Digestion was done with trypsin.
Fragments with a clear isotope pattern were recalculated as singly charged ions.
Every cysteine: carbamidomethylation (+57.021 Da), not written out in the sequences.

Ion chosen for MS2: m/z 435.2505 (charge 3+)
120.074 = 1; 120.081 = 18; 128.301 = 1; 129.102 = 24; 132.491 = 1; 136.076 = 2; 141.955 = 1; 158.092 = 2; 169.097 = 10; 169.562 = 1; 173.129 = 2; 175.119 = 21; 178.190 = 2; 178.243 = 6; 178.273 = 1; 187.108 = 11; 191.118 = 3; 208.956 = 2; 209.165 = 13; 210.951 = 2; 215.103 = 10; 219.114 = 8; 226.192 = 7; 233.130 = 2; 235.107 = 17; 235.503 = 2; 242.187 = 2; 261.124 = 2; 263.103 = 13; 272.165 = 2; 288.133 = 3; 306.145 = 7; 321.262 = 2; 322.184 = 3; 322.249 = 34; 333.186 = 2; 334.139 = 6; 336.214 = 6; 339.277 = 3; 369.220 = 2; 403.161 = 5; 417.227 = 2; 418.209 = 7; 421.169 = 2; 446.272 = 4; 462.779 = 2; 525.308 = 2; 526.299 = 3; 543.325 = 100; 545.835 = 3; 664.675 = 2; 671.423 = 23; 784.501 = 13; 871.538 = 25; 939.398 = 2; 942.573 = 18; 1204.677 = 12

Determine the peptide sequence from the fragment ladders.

A precursor at m/z 435.2505 with charge 3+ means a neutral mass of 1302.730 Da.

y ions read from the C-terminal end; the starting point is water plus a proton (19.018):
y1 175.119: +156.101 = R
y3 333.186: +158.067 = perhaps A + S, or G + T (order unknown)
y4 446.272: +113.086 = L/I
y5 543.325: +97.053 = P
y6 671.423: +128.098 = K
y7 784.501: +113.078 = L/I
y8 871.538: +87.037 = S
y9 942.573: +71.035 = A
y11 1204.677: +262.104 = perhaps D + F (order unknown)
Difference between MH+ and the last y ion: 99.06 = V

Result: V<gap 262.104>ASLKPL<gap 158.067>R, incomplete where a mass is shown. L is written for L/I.

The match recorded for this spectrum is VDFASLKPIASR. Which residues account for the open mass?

- DF: calculated 262.095, observed 262.104
- AS: calculated 158.069, observed 158.067
The whole peptide comes to 1302.730 Da, against 1302.730 measured.

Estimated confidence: near certain, 99%
What each peak is:
  175.119 y1
  333.186 y3
  446.272 y4
  543.325 y5
  272.165 y5++
  671.423 y6
  336.214 y6++
  784.501 y7
  871.538 y8
  942.573 y9
  1204.677 y11
  215.103 b2
  158.092 y1-NH3
  526.299 y5-NH3
  187.108 a2
  191.118 FA-CO internal
  219.114 FA internal
  235.107 DF-CO internal
  242.187 LK internal
  263.103 DF internal
  288.133 FAS-H2O internal
  306.145 FAS internal
  334.139 DFA internal
  421.169 DFAS internal
  120.081 Imm-F